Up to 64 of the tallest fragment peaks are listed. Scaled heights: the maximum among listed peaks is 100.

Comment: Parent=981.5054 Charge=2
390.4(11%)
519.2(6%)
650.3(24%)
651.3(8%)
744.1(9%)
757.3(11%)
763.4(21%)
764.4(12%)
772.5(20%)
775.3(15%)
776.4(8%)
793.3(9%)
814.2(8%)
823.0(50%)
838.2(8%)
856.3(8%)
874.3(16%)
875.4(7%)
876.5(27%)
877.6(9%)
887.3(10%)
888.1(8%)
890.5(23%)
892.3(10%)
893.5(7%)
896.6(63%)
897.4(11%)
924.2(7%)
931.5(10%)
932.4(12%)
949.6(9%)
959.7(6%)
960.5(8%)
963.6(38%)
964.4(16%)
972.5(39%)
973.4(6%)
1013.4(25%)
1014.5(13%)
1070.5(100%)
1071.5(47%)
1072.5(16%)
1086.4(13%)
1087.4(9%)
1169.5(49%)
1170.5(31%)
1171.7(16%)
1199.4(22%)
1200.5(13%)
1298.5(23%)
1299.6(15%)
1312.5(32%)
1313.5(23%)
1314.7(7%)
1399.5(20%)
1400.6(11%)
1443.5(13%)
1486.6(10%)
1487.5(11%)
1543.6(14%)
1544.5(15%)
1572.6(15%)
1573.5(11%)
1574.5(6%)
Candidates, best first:
  VAFTGSTEVGHLIMETAAK	99%
PTMs: none | Mass error: +1.7 ppm | Cleavages seen: 14 of 18 | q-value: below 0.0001 | Source protein: Aldehyde dehydrogenase domain-containing protein (BEMITA_LOCUS203, A0AAI8Y605) | Residues the ladder does not order: V1-A2, T16-K19
Ion assignments:
390.4(11%) = none
519.2(6%) = y5
650.3(24%) = y6 or y12++
651.3(8%) = none
744.1(9%) = none
757.3(11%) = none
763.4(21%) = y7 or y15-H2O++
764.4(12%) = none
772.5(20%) = y15++
775.3(15%) = b8-H2O
776.4(8%) = b8-H2O iso1
793.3(9%) = b8
814.2(8%) = none
823.0(50%) = y16++
838.2(8%) = none
856.3(8%) = none
874.3(16%) = b9-H2O
875.4(7%) = b9-H2O iso1
876.5(27%) = y8
877.6(9%) = y8 iso1
887.3(10%) = none
888.1(8%) = none
890.5(23%) = none
892.3(10%) = b9
893.5(7%) = b9 iso1
896.6(63%) = y17++
897.4(11%) = none
924.2(7%) = none
931.5(10%) = none
932.4(12%) = none
949.6(9%) = none
959.7(6%) = none
960.5(8%) = none
963.6(38%) = none
964.4(16%) = none
972.5(39%) = precursor-H2O++
973.4(6%) = none
1013.4(25%) = y9
1014.5(13%) = y9 iso1
1070.5(100%) = y10
1071.5(47%) = y10 iso1
1072.5(16%) = none
1086.4(13%) = b11
1087.4(9%) = b11 iso1
1169.5(49%) = y11
1170.5(31%) = y11 iso1
1171.7(16%) = none
1199.4(22%) = b12
1200.5(13%) = b12 iso1
1298.5(23%) = y12
1299.6(15%) = y12 iso1
1312.5(32%) = b13
1313.5(23%) = b13 iso1
1314.7(7%) = none
1399.5(20%) = y13
1400.6(11%) = y13 iso1
1443.5(13%) = b14
1486.6(10%) = y14
1487.5(11%) = y14 iso1
1543.6(14%) = y15
1544.5(15%) = none
1572.6(15%) = b15
1573.5(11%) = b15 iso1
1574.5(6%) = none

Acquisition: The sample is from Bemisia tabaci. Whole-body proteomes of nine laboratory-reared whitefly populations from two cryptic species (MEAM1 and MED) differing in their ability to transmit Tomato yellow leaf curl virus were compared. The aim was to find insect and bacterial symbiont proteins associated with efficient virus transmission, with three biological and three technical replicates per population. Experimental condition: material: whole adult insects; medium: cotton seedlings. The enzyme used for digestion was trypsin. Tandem mass spectra were obtained on LTQ Orbitrap Velos. Fragment masses are of low resolution, good to about 0.5 m/z.